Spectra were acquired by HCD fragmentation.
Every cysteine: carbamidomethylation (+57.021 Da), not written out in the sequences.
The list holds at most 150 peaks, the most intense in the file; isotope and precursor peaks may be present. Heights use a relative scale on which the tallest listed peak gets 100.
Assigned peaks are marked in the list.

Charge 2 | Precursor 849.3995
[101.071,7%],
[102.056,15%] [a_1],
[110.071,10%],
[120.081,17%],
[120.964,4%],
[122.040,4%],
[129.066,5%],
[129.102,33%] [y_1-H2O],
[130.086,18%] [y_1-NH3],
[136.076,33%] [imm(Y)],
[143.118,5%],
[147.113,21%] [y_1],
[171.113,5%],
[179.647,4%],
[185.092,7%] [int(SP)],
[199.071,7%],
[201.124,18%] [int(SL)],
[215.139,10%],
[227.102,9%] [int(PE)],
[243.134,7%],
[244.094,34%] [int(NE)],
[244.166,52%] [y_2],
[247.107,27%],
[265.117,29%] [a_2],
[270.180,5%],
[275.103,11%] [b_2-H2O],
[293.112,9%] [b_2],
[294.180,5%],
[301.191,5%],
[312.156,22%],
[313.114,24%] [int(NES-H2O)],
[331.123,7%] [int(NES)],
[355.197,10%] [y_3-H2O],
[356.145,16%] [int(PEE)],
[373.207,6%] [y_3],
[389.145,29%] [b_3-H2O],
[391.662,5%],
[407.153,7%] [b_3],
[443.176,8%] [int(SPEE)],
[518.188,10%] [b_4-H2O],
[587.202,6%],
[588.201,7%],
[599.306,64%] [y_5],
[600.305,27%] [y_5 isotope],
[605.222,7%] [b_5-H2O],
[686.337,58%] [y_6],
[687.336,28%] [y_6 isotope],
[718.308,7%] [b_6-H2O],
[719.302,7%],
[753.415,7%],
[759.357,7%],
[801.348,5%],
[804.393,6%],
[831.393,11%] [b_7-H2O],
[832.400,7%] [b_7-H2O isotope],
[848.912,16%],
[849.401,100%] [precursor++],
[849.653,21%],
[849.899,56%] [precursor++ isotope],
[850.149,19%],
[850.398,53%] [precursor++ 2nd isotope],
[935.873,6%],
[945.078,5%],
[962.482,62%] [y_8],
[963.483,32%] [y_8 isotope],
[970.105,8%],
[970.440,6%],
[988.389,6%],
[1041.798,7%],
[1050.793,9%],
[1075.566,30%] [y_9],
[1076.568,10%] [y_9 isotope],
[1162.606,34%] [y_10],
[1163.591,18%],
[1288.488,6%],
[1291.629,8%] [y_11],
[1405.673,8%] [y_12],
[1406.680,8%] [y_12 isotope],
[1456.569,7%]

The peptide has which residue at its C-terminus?
Lysine [K].

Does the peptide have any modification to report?
No, none.

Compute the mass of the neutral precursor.
Neutral mass: 1696.784 Da; formula: (m/z − 1.00728) × 2.

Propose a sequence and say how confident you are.
EYNESLLYSPEEPK (prob. 99%)

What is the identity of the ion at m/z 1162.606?
At m/z 1162.606 the ion is y_10, which denotes the last 10 residues (SLLYSPEEPK), charge 1+.

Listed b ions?
b2 and b3.

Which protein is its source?
NAD kinase 2, mitochondrial (NADK2, Q4G0N4), residues 359 to 372.

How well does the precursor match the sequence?
Using the theoretical m/z of 849.3989, one obtains an error of +0.7 ppm.